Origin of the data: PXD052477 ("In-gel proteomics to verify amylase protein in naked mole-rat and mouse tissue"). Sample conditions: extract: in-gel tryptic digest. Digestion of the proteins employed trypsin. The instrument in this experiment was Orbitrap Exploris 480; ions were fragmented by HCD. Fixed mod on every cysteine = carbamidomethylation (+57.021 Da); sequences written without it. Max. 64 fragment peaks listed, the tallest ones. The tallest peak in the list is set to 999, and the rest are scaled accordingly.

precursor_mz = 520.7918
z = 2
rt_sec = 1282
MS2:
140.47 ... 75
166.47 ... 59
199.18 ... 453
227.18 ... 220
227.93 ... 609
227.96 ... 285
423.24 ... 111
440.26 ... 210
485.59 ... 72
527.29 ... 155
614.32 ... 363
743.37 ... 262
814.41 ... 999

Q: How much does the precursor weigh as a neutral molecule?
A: The m/z less the proton mass (1.00728), all multiplied by 2, is 1039.569 Da.

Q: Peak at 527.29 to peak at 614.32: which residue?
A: The separation is 87.03, consistent with serine (S) at residue mass 87.03.

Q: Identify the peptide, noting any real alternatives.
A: ILAESSPPAR [firm, 99%]

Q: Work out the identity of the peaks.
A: 199.18 a2, 227.18 b2, 423.24 y4-NH3, 440.26 y4, 527.29 y5, 614.32 y6, 743.37 y7, 814.41 y8